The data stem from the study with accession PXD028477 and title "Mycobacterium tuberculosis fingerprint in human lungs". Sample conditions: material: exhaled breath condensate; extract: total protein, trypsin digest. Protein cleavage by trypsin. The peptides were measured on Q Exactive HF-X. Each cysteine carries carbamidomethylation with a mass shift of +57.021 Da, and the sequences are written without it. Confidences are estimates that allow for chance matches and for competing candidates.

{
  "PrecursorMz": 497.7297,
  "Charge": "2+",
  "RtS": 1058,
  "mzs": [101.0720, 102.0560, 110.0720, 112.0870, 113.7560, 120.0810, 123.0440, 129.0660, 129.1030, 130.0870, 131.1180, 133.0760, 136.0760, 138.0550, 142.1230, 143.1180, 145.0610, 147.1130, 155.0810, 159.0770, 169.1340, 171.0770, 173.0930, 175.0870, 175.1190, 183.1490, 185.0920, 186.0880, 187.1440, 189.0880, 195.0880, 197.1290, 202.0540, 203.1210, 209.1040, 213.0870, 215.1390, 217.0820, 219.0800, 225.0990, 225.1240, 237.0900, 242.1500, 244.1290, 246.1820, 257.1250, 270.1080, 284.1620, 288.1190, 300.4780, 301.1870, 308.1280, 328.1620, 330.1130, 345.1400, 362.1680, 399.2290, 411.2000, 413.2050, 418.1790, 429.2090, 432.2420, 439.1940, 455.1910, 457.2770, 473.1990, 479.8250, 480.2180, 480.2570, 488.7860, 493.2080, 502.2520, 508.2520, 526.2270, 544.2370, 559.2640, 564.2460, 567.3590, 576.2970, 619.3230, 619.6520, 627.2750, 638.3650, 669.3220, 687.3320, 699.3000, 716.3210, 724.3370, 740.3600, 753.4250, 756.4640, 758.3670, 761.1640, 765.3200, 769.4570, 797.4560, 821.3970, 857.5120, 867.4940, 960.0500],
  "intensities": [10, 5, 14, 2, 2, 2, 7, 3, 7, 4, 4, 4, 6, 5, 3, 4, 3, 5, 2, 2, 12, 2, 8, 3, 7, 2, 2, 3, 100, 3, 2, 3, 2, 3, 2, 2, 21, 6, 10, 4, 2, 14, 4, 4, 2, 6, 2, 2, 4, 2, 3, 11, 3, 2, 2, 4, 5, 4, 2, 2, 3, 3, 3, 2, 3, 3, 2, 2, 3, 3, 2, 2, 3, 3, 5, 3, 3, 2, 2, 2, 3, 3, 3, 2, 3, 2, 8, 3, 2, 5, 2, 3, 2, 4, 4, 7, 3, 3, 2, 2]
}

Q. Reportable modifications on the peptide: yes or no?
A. Yes, as follows: oxidation on M9.

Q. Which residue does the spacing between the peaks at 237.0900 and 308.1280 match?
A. The spacing of 71.0380 matches alanine (A), whose residue mass is 71.0371.

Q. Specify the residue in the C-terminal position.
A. Residue: alanine (A).

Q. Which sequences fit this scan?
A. TISEAGQAM[Oxidation]A
Chance of being right: 99%
Competing matches: n/a

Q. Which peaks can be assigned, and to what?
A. 101.0720 (imm Q), 102.0560 (imm E), 173.0930 (y2-64), 187.1440 (a2), 197.1290 (b2-18), 215.1390 (b2), 219.0800 (y2-18), 237.0900 (y2), 244.1290 (y3-64), 257.1250 (int(AGQ)), 270.1080 (int(SEA-18)), 284.1620 (b3-18), 288.1190 (int(SEA)), 308.1280 (y3), 328.1620 (int(AGQA)), 345.1400 (int(SEAG)), 413.2050 (b4-18), 418.1790 (y4-18), 429.2090 (y5-64), 493.2080 (y5), 502.2520 (b5), 564.2460 (y6), 669.3220 (b7-18), 687.3320 (b7), 716.3210 (y8-64), 740.3600 (b8-18), 758.3670 (b8)

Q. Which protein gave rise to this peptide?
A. 6 kDa early secretory antigenic target (esxA, P9WNK7, Mycobacterium tuberculosis), residues 75 to 84.

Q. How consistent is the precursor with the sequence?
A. That is an error of +1.1 ppm, since the calculated m/z is 497.7291.